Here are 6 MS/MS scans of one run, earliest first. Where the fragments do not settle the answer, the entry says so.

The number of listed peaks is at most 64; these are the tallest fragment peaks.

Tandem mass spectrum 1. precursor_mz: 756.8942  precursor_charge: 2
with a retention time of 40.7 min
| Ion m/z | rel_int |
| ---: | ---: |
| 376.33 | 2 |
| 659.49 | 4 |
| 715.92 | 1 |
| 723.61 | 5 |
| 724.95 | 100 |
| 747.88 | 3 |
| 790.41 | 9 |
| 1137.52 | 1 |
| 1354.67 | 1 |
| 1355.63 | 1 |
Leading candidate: [TMT6plex]-GMGSLDAM[Oxidation]EK[TMT6plex]
Confidence: uncertain
Ions assigned:
- 376.33: y1
- 723.61: y4
- 790.41: b6
- 1137.52: b9
- 747.88: parent-H2O++

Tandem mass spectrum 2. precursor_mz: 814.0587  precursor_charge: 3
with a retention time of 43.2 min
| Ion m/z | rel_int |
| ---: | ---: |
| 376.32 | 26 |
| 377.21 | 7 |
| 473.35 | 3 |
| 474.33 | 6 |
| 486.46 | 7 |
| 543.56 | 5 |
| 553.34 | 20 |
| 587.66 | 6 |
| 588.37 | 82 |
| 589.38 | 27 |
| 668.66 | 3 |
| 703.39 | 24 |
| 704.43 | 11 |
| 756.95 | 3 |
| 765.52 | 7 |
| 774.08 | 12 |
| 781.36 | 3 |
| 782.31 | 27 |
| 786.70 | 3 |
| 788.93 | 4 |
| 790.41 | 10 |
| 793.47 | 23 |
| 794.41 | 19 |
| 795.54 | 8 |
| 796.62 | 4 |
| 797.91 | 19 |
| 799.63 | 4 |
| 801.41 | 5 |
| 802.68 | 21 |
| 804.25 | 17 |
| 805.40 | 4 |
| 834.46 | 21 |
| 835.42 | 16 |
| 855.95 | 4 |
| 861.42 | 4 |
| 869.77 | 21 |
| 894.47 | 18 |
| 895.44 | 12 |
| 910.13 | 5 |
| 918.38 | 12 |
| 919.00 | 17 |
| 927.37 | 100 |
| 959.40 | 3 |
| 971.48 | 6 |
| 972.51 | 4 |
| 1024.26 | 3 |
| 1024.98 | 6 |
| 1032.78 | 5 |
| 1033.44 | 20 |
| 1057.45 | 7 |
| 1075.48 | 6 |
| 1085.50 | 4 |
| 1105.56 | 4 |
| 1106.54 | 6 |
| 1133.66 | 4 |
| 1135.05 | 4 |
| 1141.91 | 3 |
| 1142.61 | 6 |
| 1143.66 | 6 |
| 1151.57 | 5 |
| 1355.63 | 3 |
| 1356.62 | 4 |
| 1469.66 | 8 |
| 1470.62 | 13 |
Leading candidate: [TMT6plex]-FTNSNTPNSYNHMDPDK[TMT6plex]
Confidence: secure
Modified residues: a TMT 6/10/11-plex tag on the N-terminus and a TMT 6/10/11-plex tag on K17; Chemical formula: C99[13C]8H160N26[15N]2O35S; Precursor error: +0.5 ppm
Ions assigned:
- 376.32: y1
- 588.37: y3
- 703.39: y4
- 834.46: y5
- 971.48: y6
- 486.46: y6++
- 1085.50: y7
- 774.08: y11++
- 793.47: b5
- 894.47: b6
- 1105.56: b8
- 553.34: b8++
- 1355.63: b10
- 1469.66: b11
- 804.25: b12++
- 869.77: b13++
- 927.37: b14++
- 1033.44: b16++
- 473.35: y2-H2O
- 474.33: y2-NH3
- 918.38: b14-NH3++ or b14-H2O++
- 589.38: y3 M+1
- 704.43: y4 M+1
- 895.44: b6 M+1
- 972.51: y6 M+1

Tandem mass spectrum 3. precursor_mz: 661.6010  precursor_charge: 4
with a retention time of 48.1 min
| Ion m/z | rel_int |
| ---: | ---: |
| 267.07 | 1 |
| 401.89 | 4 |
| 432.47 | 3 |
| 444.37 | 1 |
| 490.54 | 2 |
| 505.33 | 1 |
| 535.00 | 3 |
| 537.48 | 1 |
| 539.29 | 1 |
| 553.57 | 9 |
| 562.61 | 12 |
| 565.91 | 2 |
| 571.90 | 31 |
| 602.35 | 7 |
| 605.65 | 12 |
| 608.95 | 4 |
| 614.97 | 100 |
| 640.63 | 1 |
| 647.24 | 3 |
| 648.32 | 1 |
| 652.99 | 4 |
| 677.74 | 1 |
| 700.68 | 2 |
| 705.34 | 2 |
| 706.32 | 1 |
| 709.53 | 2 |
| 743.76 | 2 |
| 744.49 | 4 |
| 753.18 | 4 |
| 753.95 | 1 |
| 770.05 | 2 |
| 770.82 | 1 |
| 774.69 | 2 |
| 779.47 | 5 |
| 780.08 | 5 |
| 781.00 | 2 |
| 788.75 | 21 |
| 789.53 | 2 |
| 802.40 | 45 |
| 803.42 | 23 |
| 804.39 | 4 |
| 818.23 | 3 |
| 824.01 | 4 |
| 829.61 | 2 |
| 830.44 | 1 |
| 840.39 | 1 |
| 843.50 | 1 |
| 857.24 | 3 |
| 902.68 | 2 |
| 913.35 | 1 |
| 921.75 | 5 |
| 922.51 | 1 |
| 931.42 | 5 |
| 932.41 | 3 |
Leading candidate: [TMT6plex]-K[TMT6plex]FEIEPQSSAHEPGGSLSER
Confidence: secure
Modified residues: a TMT 6/10/11-plex tag on the N-terminus and a TMT 6/10/11-plex tag on K1; Chemical formula: C109[13C]8H185N29[15N]2O38; Precursor error: +1.6 ppm
Ions assigned:
- 705.34: y7
- 802.40: y8
- 401.89: y8++
- 931.42: y9
- 535.00: y10++
- 770.05: y15++
- 553.57: b5++
- 709.53: b8++
- 788.75: b10++
- 857.24: b11++
- 571.90: b11+++
- 921.75: b12++
- 614.97: b12+++
- 605.65: y12-NH3++
- 779.47: b10-H2O++
- 706.32: y7 M+1
- 803.42: y8 M+1
- 932.41: y9 M+1

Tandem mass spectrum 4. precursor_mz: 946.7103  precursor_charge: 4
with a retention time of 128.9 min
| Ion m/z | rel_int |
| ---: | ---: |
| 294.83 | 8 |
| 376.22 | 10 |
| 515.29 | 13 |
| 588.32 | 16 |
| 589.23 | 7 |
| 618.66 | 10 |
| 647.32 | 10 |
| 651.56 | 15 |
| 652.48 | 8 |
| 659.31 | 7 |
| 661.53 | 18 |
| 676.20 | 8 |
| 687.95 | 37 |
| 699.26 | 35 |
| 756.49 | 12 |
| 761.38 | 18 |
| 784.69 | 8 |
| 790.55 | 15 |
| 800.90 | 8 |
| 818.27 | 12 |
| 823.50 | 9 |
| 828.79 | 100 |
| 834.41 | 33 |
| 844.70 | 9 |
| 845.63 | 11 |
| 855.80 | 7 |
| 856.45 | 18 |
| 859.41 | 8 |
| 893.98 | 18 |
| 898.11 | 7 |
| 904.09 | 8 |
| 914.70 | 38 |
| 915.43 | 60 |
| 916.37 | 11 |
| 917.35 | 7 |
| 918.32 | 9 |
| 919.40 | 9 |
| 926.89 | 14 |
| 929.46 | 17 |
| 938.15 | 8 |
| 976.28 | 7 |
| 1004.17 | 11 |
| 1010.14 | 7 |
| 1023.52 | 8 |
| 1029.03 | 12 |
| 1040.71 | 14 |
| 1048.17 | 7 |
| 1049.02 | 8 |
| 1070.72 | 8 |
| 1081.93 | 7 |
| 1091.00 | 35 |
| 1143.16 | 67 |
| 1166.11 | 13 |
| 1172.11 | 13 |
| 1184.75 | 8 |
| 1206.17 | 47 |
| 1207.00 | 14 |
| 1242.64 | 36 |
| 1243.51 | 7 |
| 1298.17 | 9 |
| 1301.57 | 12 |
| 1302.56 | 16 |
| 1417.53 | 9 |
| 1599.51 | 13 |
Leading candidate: [TMT6plex]-K[TMT6plex]QEVPHDGPM[Oxidation]C[Carbamidomethyl]DLLWSDPEDTTGWGVSPR
Confidence: probable
Modified residues: a TMT 6/10/11-plex tag on the N-terminus, a TMT 6/10/11-plex tag on K1, oxidation on M10 and carbamidomethylation on C11; Chemical formula: C159[13C]8H253N41[15N]2O53S2; Precursor error: +1.2 ppm
Ions assigned:
- 515.29: y5
- 859.41: y8
- 1301.57: y12
- 651.56: y12++
- 845.63: y15++
- 915.43: y24+++
- 1599.51: y28++
- 844.70: b3
- 1040.71: b5
- 647.32: b7++
- 1048.17: b14++
- 699.26: b14+++
- 761.38: b15+++
- 1184.75: b16++
- 828.79: b17+++
- 904.09: b19+++
- 1091.00: b24+++
- 1023.52: b5-NH3

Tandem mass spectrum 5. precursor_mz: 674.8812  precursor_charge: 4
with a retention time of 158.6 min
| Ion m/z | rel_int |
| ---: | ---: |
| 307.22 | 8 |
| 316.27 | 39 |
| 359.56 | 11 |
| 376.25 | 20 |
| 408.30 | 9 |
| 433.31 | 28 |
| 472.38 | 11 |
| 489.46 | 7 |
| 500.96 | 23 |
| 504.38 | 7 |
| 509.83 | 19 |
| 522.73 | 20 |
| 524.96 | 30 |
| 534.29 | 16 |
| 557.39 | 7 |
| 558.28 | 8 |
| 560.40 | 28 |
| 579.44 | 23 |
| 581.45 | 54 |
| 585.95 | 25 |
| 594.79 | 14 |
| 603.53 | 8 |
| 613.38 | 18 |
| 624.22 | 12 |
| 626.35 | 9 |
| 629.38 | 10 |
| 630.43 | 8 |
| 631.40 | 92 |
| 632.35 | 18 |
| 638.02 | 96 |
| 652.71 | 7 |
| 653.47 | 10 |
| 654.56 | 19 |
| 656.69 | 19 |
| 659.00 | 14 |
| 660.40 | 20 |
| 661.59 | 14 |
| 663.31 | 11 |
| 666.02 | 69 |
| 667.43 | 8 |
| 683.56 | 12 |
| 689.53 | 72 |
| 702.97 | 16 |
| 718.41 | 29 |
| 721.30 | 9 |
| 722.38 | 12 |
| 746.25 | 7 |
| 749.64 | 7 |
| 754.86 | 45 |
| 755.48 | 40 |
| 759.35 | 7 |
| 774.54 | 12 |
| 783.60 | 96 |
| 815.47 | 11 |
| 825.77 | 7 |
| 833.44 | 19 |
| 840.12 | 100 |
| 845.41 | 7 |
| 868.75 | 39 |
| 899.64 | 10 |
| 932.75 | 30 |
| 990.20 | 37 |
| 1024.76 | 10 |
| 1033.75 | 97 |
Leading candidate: [TMT6plex]-LIHEPSAALLAYGIGQDSPTGK[TMT6plex]
Confidence: secure
Modified residues: a TMT 6/10/11-plex tag on the N-terminus and a TMT 6/10/11-plex tag on K22; Chemical formula: C116[13C]8H200N28[15N]2O36; Precursor error: +0.2 ppm
Ions assigned:
- 376.25: y1
- 433.31: y2
- 534.29: y3
- 631.40: y4
- 316.27: y4++
- 718.41: y5
- 833.44: y6
- 509.83: y8++
- 594.79: y10++
- 722.38: b4
- 489.46: b7++
- 524.96: b8++
- 581.45: b9++
- 638.02: b10++
- 754.86: b12++
- 783.60: b13++
- 840.12: b14++
- 868.75: b15++
- 932.75: b16++
- 990.20: b17++
- 1033.75: b18++
- 613.38: y4-H2O
- 815.47: y6-H2O
- 702.97: y12-H2O++
- 759.35: y13-H2O++
- 774.54: b13-H2O++
- 1024.76: b18-H2O++
- 632.35: y4 M+1

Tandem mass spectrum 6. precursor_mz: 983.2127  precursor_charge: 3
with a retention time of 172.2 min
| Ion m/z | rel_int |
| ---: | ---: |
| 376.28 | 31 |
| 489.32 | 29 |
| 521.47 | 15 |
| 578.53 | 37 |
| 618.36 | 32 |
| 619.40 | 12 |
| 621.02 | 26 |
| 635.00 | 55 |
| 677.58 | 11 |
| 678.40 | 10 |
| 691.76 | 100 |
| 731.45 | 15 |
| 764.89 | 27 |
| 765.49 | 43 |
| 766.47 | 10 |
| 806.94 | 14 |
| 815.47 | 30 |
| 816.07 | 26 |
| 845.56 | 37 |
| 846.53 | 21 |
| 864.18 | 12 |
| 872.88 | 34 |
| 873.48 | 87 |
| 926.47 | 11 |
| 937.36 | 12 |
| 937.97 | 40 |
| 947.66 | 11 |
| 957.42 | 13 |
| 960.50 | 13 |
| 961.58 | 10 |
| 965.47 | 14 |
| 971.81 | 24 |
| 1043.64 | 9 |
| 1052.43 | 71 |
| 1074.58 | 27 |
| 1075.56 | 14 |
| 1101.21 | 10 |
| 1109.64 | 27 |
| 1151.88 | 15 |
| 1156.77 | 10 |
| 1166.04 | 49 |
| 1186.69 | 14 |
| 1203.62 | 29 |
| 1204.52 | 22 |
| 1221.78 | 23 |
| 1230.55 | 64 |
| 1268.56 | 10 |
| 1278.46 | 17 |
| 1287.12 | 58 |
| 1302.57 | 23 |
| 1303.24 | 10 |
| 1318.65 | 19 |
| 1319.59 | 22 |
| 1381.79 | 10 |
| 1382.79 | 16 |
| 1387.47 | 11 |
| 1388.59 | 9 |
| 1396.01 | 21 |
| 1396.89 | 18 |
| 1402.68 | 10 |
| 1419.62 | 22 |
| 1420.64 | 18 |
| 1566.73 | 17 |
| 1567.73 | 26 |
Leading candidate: [TMT6plex]-DLK[TMT6plex]PENLLFTDENDNLEIK[TMT6plex]
Confidence: secure
Modified residues: a TMT 6/10/11-plex tag on the N-terminus, a TMT 6/10/11-plex tag on K3 and a TMT 6/10/11-plex tag on K19; Chemical formula: C123[13C]12H218N27[15N]3O42; Precursor error: +0.1 ppm
Ions assigned:
- 376.28: y1
- 489.32: y2
- 618.36: y3
- 731.45: y4
- 845.56: y5
- 960.50: y6
- 1074.58: y7
- 1203.62: y8
- 1318.65: y9
- 1419.62: y10
- 1566.73: y11
- 1302.57: y18++
- 521.47: b5++
- 578.53: b6++
- 635.00: b7++
- 1381.79: b8
- 691.76: b8++
- 764.89: b9++
- 873.48: b11++
- 937.97: b12++
- 1052.43: b14++
- 1166.04: b16++
- 1230.55: b17++
- 1287.12: b18++
- 1402.68: y10-NH3
- 864.18: b11-H2O++
- 1156.77: b16-H2O++
- 815.47: b3 or b10++
- 619.40: y3 M+1
- 846.53: y5 M+1
- 961.58: y6 M+1
- 1075.56: y7 M+1
- 1204.52: y8 M+1
- 1420.64: y10 M+1

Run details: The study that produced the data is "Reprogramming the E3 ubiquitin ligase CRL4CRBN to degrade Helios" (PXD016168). The sample was prepared from Homo sapiens. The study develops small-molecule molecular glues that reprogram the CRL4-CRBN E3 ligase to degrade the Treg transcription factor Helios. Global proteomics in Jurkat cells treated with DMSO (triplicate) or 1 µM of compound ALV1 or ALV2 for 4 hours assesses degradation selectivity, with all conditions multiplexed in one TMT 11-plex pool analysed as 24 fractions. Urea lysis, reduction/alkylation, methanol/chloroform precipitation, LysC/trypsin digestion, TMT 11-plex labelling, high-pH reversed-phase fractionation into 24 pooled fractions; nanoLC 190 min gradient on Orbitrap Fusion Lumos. Enzyme: trypsin. Data were collected with CID fragmentation on Orbitrap Fusion Lumos. Expect fragment mass errors of up to 0.5 m/z.